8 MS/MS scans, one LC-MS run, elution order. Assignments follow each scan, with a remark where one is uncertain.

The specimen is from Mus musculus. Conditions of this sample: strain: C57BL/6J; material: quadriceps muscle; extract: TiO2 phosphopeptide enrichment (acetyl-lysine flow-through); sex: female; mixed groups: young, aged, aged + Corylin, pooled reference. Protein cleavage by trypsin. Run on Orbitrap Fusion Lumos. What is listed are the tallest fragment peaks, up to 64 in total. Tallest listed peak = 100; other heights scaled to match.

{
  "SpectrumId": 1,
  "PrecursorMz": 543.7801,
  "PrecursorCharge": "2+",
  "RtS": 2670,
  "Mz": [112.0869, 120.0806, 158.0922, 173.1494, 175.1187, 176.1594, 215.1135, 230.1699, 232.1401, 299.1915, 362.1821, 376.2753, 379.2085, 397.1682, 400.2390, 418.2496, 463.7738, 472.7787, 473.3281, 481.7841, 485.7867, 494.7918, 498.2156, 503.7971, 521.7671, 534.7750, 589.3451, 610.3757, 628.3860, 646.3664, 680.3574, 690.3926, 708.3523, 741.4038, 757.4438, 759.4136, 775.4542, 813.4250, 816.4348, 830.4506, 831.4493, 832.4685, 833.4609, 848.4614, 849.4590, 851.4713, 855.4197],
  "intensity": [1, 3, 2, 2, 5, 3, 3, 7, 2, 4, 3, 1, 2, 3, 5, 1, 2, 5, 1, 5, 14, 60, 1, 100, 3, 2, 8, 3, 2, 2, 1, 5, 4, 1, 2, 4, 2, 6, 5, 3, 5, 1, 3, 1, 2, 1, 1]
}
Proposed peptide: [TMT6plex]-S[Phospho]TPLFGR 0.99
Mass error: -1.6 ppm
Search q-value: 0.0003
Protein: Striated muscle-specific serine/threonine-protein kinase (Speg, Q62407)
Matched peaks: imm(R-NH3) = 112.0869, imm(F) = 120.0806, y1-NH3 = 158.0922, y1 = 175.1187, y2-NH3 = 215.1135, cleaved tag = 230.1699, y2 = 232.1401, y3-NH3 = 362.1821, y3 = 379.2085, b1 = 397.1682, b2-H3PO4 = 400.2390, p-H3PO4^2 = 494.7918, b2 = 498.2156, p-H2O^2 = 534.7750, y5 = 589.3451, b4-H3PO4 = 610.3757, a4 = 680.3574, y6 = 690.3926, b4 = 708.3523, b5-H3PO4 = 757.4438, b5 = 855.4197

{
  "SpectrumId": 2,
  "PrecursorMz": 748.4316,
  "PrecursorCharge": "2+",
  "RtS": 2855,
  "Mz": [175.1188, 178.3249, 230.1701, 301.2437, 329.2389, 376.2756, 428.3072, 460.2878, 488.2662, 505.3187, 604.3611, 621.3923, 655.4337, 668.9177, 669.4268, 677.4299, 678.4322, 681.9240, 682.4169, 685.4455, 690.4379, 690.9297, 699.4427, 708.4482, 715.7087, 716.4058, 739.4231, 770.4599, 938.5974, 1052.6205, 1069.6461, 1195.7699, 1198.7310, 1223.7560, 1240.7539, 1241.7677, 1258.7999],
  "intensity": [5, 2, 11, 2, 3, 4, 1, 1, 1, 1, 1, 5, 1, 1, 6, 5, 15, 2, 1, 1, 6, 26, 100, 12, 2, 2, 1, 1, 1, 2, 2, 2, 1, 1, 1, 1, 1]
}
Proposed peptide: [TMT6plex]-VVTLRAS[Phospho]ATLR 0.65; or [TMT6plex]-VVT[Phospho]LRASATLR 0.35
These differ only in where the modification sits.
Protein: Titin (Ttn, A2ASS6)
Matched peaks under the best match: y1 = 175.1188, cleaved tag = 230.1701, a1 = 301.2437, b1 = 329.2389, b2 = 428.3072, y4 = 460.2878, b8-H3PO4^2 = 505.3187, p-H3PO4^2 = 699.4427, p-H2O^2 = 739.4231, b7-H3PO4 = 938.5974, y10-H3PO4 = 1069.6461, b10-H3PO4 = 1223.7560

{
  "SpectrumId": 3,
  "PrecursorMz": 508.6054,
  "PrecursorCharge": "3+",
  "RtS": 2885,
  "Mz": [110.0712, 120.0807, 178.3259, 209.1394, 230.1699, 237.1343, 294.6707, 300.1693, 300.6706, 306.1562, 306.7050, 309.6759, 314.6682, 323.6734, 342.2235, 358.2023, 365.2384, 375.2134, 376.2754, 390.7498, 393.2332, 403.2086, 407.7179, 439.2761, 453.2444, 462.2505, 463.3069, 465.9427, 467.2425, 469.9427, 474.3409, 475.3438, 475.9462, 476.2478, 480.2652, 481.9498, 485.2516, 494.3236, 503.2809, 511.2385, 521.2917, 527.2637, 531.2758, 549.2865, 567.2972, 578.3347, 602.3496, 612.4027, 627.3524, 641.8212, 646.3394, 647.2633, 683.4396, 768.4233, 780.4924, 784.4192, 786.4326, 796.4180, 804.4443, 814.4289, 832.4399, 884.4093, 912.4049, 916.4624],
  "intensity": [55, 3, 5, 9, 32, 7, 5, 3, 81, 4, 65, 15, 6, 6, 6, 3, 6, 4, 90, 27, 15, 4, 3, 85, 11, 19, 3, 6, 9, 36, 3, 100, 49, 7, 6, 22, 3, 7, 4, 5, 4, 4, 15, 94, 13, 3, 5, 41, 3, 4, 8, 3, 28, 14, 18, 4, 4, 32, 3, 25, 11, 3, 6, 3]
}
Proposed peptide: [TMT6plex]-YSS[Phospho]PPAHVK[TMT6plex] 0.95; or [TMT6plex]-YS[Phospho]SPPAHVK[TMT6plex] 0.05
These differ only in where the modification sits.
Mass error: -0.5 ppm
Protein: Titin (Ttn, A2ASS6)
Matched peaks under the best match: imm(H) = 110.0712, int HV-CO = 209.1394, cleaved tag = 230.1699, int HV = 237.1343, int PAH = 306.1562, y3^2 = 306.7050, y4^2 = 342.2235, a1 = 365.2384, y1 = 376.2754, y5^2 = 390.7498, b1 = 393.2332, int PPAH = 403.2086, y6^2 = 439.2761, b2-H2O = 462.2505, y2 = 475.3438, p-H3PO4^3 = 475.9462, b7-H3PO4^2 = 476.2478, b2 = 480.2652, b3-H3PO4 = 549.2865, y3 = 612.4027, b4-H3PO4 = 646.3394, b3 = 647.2633, y4 = 683.4396, y5 = 780.4924, b6-H3PO4 = 814.4289, a6 = 884.4093, b6 = 912.4049

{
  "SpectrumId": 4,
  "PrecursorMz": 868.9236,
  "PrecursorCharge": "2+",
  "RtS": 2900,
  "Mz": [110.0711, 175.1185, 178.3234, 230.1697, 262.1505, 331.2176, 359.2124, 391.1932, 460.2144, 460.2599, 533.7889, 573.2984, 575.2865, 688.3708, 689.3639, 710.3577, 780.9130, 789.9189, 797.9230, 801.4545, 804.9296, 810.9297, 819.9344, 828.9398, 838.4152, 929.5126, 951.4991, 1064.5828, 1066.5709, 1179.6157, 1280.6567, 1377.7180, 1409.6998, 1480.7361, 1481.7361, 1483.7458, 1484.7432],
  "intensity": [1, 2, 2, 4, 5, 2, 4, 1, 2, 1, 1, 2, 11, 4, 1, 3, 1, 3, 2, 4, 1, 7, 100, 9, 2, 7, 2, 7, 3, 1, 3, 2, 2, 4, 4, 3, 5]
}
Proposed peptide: [TMT6plex]-ETDLLQHLS[Phospho]ESR 0.99
Mass error: -1.1 ppm
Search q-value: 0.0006
Protein: Carnitine O-palmitoyltransferase 1, muscle isoform (Cpt1b, Q924X2)
Matched peaks: imm(H) = 110.0711, y1 = 175.1185, cleaved tag = 230.1697, y2 = 262.1505, a1 = 331.2176, b1 = 359.2124, y3 = 391.1932, y4-H3PO4 = 460.2144, b2 = 460.2599, b7^2 = 533.7889, y5-H3PO4 = 573.2984, b3 = 575.2865, b4 = 688.3708, b10-H3PO4^2 = 689.3639, y6-H3PO4 = 710.3577, b5 = 801.4545, p-H3PO4^2 = 819.9344, y7-H3PO4 = 838.4152, b6 = 929.5126, y8-H3PO4 = 951.4991, y9-H3PO4 = 1064.5828, b7 = 1066.5709, y10-H3PO4 = 1179.6157, y11-H3PO4 = 1280.6567, b10-H3PO4 = 1377.7180

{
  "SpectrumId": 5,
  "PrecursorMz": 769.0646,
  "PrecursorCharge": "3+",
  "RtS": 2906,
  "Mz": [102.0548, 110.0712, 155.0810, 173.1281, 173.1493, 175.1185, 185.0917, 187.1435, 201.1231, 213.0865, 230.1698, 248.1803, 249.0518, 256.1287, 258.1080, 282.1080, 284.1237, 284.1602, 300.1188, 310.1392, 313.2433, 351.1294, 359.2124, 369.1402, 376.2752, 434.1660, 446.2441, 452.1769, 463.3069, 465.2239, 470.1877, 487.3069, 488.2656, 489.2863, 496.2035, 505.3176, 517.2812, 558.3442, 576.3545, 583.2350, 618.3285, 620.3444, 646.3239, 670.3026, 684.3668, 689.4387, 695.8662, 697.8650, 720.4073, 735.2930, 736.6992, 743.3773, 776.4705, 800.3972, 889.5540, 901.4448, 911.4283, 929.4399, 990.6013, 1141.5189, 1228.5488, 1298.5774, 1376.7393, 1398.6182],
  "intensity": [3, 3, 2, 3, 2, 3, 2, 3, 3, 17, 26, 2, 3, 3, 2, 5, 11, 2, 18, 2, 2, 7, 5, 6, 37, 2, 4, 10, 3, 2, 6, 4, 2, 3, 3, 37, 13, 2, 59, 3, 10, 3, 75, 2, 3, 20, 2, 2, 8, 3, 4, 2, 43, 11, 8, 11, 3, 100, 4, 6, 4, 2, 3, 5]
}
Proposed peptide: [TMT6plex]-ESAEPGEPDSSTLSLAEK[TMT6plex] 0.99
Mass error: -0.8 ppm
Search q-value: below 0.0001
Protein: Supervillin (Svil, Q8K4L3)
Matched peaks: imm(E) = 102.0548, int PG = 155.0810, int LS-CO = 173.1281, int PD-CO = 185.0917, int LS = 201.1231, int PD = 213.0865, cleaved tag = 230.1698, int PDS-H2O = 282.1080, int EPG = 284.1237, int PDS = 300.1188, b1 = 359.2124, y1 = 376.2752, b2 = 446.2441, y2-H2O = 487.3069, a3 = 489.2863, int PGEPD = 496.2035, y2 = 505.3176, b3 = 517.2812, y3-H2O = 558.3442, y3 = 576.3545, int PGEPDS = 583.2350, a4 = 618.3285, b4 = 646.3239, y4 = 689.4387, b5 = 743.3773, y5 = 776.4705, b6 = 800.3972, y6 = 889.5540, a7 = 901.4448, b7-H2O = 911.4283, b7 = 929.4399, y7 = 990.6013, b9 = 1141.5189, b10 = 1228.5488, y11 = 1376.7393, b12-H2O = 1398.6182

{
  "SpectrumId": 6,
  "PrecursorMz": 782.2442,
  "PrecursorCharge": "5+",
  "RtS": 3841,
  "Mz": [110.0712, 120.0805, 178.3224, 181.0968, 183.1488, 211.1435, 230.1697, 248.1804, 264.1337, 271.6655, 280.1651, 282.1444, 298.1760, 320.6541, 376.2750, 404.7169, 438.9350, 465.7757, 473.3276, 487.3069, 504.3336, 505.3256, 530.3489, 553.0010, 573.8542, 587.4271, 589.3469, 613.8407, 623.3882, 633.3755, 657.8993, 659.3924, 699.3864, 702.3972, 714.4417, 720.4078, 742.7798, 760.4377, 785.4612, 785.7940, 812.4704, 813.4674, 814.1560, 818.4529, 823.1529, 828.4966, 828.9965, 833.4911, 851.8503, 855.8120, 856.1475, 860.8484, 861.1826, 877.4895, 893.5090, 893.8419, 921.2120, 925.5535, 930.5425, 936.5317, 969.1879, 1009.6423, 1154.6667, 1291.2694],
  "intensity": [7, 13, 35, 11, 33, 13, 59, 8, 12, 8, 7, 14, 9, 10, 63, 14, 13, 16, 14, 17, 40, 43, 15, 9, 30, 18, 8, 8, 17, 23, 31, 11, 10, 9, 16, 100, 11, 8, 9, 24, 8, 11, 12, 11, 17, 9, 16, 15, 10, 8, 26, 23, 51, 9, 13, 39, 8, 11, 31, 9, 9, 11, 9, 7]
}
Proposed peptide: [TMT6plex]-K[TMT6plex]PLPDHVS[Phospho]IVEPK[TMT6plex]DEILPTTPISEQK[TMT6plex] 0.99
Mass error: -2.2 ppm
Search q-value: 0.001
Protein: Small ribosomal subunit protein uS3 (Rps3, P62908)
Matched peaks: imm(H) = 110.0712, int PL-CO = 183.1488, int PL = 211.1435, cleaved tag = 230.1697, int PIS-H2O = 280.1651, int PIS = 298.1760, y1 = 376.2750, y6^2 = 465.7757, y2-NH3 = 487.3069, y2 = 504.3336, b5^2 = 505.3256, b6^2 = 573.8542, b1 = 587.4271, b7^2 = 623.3882, y3 = 633.3755, b8-H3PO4^2 = 657.8993, int EPK[TMT6plex]D = 699.3864, y4-H2O = 702.3972, b9-H3PO4^2 = 714.4417, y4 = 720.4078, int PK[TMT6plex]DEI = 812.4704, b11-H3PO4^2 = 828.4966, b11-H3PO4^2 isotope = 828.9965, y5 = 833.4911, b16^3 = 855.8120, b11^2 = 877.4895, b17^3 = 893.5090, b17^3 isotope = 893.8419, int PK[TMT6plex]DEIL = 925.5535, y6 = 930.5425, b5 = 1009.6423

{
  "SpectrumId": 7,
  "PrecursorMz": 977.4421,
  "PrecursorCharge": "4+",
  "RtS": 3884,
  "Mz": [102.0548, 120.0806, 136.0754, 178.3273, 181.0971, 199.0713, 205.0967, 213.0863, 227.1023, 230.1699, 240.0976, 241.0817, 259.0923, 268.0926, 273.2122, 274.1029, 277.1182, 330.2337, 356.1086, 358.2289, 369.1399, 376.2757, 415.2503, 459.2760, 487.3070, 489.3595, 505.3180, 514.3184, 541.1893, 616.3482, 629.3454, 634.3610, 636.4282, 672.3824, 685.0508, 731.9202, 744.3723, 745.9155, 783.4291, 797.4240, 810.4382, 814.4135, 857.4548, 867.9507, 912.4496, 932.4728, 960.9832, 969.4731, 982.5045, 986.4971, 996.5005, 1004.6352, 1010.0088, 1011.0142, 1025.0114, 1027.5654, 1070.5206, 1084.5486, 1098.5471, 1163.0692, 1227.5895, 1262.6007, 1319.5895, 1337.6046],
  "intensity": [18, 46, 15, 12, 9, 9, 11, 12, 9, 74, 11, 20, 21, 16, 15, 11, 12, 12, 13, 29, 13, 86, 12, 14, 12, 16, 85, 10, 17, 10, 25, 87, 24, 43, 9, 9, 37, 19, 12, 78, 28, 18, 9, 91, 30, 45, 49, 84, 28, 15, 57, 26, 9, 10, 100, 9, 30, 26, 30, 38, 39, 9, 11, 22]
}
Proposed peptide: [TMT6plex]-QGVDDIEK[TMT6plex]FEDEGAGFEESS[Phospho]ETGDYEEK[TMT6plex] 0.50; or [TMT6plex]-QGVDDIEK[TMT6plex]FEDEGAGFEES[Phospho]SETGDYEEK[TMT6plex] 0.45
These differ only in where the modification sits.
Protein: Microtubule-associated protein 1B (Map1b, P14873)
Matched peaks under the best match: imm(E) = 102.0548, imm(F) = 120.0806, imm(Y) = 136.0754, int GF = 205.0967, cleaved tag = 230.1699, int EE-H2O = 241.0817, int EE = 259.0923, int TGD = 274.1029, int FE = 277.1182, a1 = 330.2337, b1 = 358.2289, y1 = 376.2757, b2 = 415.2503, y2-H2O = 487.3070, y2 = 505.3180, b3 = 514.3184, y3-H2O = 616.3482, b4 = 629.3454, y3 = 634.3610, b8^2 = 672.3824, b5 = 744.3723, b9^2 = 745.9155, y4 = 797.4240, b10^2 = 810.4382, b6 = 857.4548, b11^2 = 867.9507, y5 = 912.4496, b12^2 = 932.4728, b13^2 = 960.9832, y6 = 969.4731, b7 = 986.4971, b14^2 = 996.5005, b15^2 = 1025.0114, y7 = 1070.5206, b16^2 = 1098.5471, b17^2 = 1163.0692, b18^2 = 1227.5895, b19-NH3^2 = 1262.6007

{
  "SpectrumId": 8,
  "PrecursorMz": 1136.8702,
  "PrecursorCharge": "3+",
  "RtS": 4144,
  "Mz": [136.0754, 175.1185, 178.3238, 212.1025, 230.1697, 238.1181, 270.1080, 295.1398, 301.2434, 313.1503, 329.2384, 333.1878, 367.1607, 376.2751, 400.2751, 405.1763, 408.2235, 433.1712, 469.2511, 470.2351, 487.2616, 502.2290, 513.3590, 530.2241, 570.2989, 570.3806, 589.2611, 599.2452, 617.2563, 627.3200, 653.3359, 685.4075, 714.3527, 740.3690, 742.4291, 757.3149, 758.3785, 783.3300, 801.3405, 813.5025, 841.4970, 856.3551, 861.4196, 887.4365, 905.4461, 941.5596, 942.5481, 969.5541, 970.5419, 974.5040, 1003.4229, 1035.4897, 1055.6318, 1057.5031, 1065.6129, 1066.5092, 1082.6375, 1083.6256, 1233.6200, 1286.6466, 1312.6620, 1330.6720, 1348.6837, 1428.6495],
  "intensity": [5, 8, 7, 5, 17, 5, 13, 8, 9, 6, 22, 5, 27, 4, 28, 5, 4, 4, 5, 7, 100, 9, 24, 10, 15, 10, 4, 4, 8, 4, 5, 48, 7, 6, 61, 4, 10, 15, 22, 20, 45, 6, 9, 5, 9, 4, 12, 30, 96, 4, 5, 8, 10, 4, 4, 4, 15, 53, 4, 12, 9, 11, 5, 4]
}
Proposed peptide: [TMT6plex]-VALGDGVQLPPGDYSTT[Phospho]PGGTLFSTT[Phospho]PGGTR 0.40; or [TMT6plex]-VALGDGVQLPPGDY[Phospho]STTPGGTLFSTT[Phospho]PGGTR 0.30; or [TMT6plex]-VALGDGVQLPPGDYS[Phospho]TTPGGTLFSTT[Phospho]PGGTR 0.15; or [TMT6plex]-VALGDGVQLPPGDYST[Phospho]TPGGTLFSTT[Phospho]PGGTR 0.10
These differ only in where the modification sits.
Protein: Eukaryotic translation initiation factor 4E-binding protein 1 (Eif4ebp1, Q60876)
Matched peaks under the best match: imm(Y) = 136.0754, y1 = 175.1185, int PGG = 212.1025, cleaved tag = 230.1697, int PGD = 270.1080, a1 = 301.2434, int PGGT = 313.1503, b1 = 329.2384, y3 = 333.1878, int PPGD = 367.1607, b2 = 400.2751, int PGDY = 433.1712, y5-H2O = 469.2511, y5-NH3 = 470.2351, y5 = 487.2616, b3 = 513.3590, int PPGDY = 530.2241, y6-H3PO4 = 570.2989, b4 = 570.3806, int PPGDYS = 617.2563, b5 = 685.4075, b6 = 742.4291, y8-H3PO4 = 758.3785, a7 = 813.5025, b7 = 841.4970, y8 = 856.3551, y9-H3PO4 = 905.4461, a8 = 941.5596, b8 = 969.5541, y9 = 1003.4229, b9-NH3 = 1065.6129, b9 = 1082.6375, y13-H3PO4 = 1233.6200, y14-H3PO4 = 1330.6720, y14 = 1428.6495